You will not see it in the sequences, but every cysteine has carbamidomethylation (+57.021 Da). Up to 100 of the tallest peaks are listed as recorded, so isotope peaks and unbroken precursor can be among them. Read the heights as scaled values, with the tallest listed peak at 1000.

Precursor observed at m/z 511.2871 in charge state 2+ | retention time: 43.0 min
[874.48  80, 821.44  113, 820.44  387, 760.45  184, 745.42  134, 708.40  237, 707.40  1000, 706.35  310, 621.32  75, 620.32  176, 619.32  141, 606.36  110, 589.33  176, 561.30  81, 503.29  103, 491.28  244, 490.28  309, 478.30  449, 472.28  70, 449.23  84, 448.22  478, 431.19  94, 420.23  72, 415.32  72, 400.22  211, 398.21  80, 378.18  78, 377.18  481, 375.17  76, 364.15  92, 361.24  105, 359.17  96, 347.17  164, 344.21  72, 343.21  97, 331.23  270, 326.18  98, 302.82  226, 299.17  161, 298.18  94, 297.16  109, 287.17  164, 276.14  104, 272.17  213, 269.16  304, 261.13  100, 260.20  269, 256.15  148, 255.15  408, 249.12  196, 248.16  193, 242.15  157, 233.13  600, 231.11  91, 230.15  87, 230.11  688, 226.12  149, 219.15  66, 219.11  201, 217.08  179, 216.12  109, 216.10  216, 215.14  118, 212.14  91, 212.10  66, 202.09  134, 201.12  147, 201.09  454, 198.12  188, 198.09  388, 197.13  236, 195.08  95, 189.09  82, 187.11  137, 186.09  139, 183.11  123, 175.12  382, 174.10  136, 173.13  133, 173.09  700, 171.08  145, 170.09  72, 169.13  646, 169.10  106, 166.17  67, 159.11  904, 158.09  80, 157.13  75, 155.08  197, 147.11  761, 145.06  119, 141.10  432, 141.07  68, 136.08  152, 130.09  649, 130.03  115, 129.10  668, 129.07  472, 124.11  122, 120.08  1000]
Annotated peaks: 147.11 (y1 +K), 260.20 (y2 +I), 331.23 (y3 +A), 478.30 (y4 +F), 606.36 (y5 +Q), 707.40 (y6 +T), 129.07 (b2 +AG), 216.10 (b3 +S), 129.10 (y1-H2O), 130.09 (y1-NH3), 589.33 (y5-NH3), 198.09 (b3-H2O), 297.16 (b4-H2O), 398.21 (b5-H2O), 347.17 (internal QFA), 359.17 (internal TQF-H2O), 377.18 (internal TQF), 448.22 (internal TQFA), 120.08 (immonium F), 378.18 (internal TQF 13C)
Peptide candidates:
1) AGSVTQFAIK: near certain, 99%
Modifications: none
Theoretical neutral mass: 1020.5604 Da
Explained intensity: 35%
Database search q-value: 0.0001
From protein: Phosphatidylserine decarboxylase proenzyme (psd, B4F1Z5)
Species: Proteus mirabilis
Precursor neutral mass: 1020.560 Da
Order taken from the database: A1-G2

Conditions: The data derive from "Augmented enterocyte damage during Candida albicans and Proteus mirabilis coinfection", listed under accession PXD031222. The study covers Candida albicans and Proteus mirabilis HI4320. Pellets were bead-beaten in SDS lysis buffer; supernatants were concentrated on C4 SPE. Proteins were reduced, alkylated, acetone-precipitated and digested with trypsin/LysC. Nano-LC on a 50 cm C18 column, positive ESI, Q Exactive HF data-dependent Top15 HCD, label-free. The sample: strain: HI4320; medium: KBM cell culture medium; treatment: none (unconditioned medium); time: 5 h. Proteolytic enzyme: trypsin. Acquisition instrument: Q Exactive HF.